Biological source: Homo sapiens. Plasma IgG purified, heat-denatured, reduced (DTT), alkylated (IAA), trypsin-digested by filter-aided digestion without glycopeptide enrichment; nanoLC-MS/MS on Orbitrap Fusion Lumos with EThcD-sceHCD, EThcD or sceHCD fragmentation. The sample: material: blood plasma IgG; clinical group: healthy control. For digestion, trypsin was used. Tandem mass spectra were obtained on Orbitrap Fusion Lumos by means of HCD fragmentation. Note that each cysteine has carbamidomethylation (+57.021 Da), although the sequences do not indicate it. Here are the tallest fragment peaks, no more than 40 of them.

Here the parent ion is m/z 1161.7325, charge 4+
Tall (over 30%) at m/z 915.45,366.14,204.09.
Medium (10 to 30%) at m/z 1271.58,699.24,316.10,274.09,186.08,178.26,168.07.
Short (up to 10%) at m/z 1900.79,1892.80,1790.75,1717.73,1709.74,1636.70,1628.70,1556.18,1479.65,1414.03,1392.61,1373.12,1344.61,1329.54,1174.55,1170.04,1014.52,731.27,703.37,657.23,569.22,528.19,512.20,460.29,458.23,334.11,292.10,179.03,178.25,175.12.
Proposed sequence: GLTFQQN[Glycan:HexNAc6Hex4Fuc1NeuAc1]ASSMCVPDQDTAIR as its M+1 isotope
Certainty: 90%
Modifications: an N-glycan of composition HexNAc6Hex4Fuc1NeuAc1 on N7
Chemical formula: C185H300N36O97S2
Calculated monoisotopic mass: 4641.9090 Da
Explained intensity: 76%
Bonds covered: 8 of 20
Ion assignments: 175.12 (y(1)), 460.29 (y(4)), 703.37 (y(6)), 915.45 (y(8)), 458.23 (y(8)(2+)), 1014.52 (y(9)), 1174.55 (y(10)), 1392.61 (y(12)), 1479.65 (y(13)), 1636.70 (b(15)), 168.07 (oxonium HexNAc-2H2O), 186.08 (oxonium HexNAc-H2O), 204.09 (oxonium HexNAc), 274.09 (oxonium NeuAc-H2O), 292.10 (oxonium NeuAc), 366.14 (oxonium HexHexNAc), 512.20 (oxonium HexHexNAcFuc), 528.19 (oxonium Hex2HexNAc), 657.23 (oxonium HexHexNAcNeuAc), 1170.04 (Y0(2+)), 1271.58 (Y1(2+)), 1344.61 (Y1+Fuc(2+)), 1373.12 (Y2(2+))